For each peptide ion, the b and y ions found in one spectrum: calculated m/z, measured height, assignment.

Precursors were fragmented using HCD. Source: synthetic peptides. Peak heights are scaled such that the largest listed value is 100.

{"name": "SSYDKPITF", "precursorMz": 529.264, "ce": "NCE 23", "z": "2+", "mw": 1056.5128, "mass": [883.46, 166.09, 892.44, 267.13, 791.39, 175.07, 720.39, 442.23, 446.72, 605.37, 477.27, 453.16, 485.75, 970.49, 581.26, 338.13, 396.20, 678.31], "height": [100, 81, 70, 66, 63, 56, 51, 45, 21, 13, 13, 10, 9, 6, 5, 4, 2, 2], "ion": ["y7+", "y1+", "b8+", "y2+", "b7+", "b2+", "y6+", "y7++", "b8++", "y5+", "y4+", "b4+", "y8++", "y8+", "b5+", "b3+", "b7++", "b6+"]}

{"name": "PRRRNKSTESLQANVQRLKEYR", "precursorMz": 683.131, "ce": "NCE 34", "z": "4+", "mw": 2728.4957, "mass": [338.18, 798.11, 175.12, 755.10, 819.94, 852.47, 708.40, 663.37, 802.95, 961.51, 826.12, 774.09, 485.27, 727.40, 563.32, 702.89, 546.96, 254.16, 340.71, 496.79, 283.69], "height": [100, 54, 46, 20, 11, 11, 9, 8, 8, 8, 7, 7, 6, 6, 6, 6, 6, 5, 5, 4, 4], "ion": ["y2+", "b20+++", "y1+", "b19+++", "b14++", "b21+++", "y5+", "b11++", "y13++", "y16++", "y20+++", "y19+++", "b12+++", "b12++", "b9++", "y11++", "b14+++", "b2+", "b5++", "y7++", "b4++"]}

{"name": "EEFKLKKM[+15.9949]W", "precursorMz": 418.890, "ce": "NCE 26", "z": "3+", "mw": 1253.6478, "mass": [525.79, 205.10, 498.79, 425.25, 563.31, 361.21, 721.41, 480.23], "height": [100, 72, 59, 29, 19, 12, 12, 11], "ion": ["b8++", "y1+", "y7++", "y6++", "y8++", "y5++", "y5+", "y3+"]}